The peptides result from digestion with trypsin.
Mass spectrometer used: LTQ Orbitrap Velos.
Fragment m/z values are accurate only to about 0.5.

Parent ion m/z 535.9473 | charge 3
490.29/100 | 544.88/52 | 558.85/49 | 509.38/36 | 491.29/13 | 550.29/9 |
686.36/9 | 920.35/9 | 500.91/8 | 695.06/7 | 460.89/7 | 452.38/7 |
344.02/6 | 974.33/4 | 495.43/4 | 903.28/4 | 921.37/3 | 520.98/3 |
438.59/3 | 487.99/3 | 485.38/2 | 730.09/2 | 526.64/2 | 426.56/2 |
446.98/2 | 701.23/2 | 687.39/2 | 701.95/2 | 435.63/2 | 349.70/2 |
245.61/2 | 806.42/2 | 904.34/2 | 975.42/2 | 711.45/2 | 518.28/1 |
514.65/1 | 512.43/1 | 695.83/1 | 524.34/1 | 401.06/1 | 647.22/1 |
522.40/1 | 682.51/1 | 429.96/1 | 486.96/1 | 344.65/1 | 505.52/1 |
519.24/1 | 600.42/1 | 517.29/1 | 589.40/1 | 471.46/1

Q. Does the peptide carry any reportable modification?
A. Yes. On the peptide: oxidation on M13.

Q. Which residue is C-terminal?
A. Lysine, symbol K.

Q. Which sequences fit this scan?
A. {"FGGLHFFNPVPVM(+15.99)K": 0.99}

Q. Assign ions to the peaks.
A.
460.89: b8++
490.29: y4+
491.29: y4+ iso1
509.38: b9++
558.85: b10++
686.36: y6+
687.39: y6+ iso1
701.23: y12++
730.09: y13++
920.35: b8+
921.37: b8+ iso1

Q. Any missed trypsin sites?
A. No.

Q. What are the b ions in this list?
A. b8, b9 and b10.

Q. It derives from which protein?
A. 3-hydroxyacyl-CoA dehydrogenase (BEMITA_LOCUS1537, A0A9P0C818), residues 156 to 169.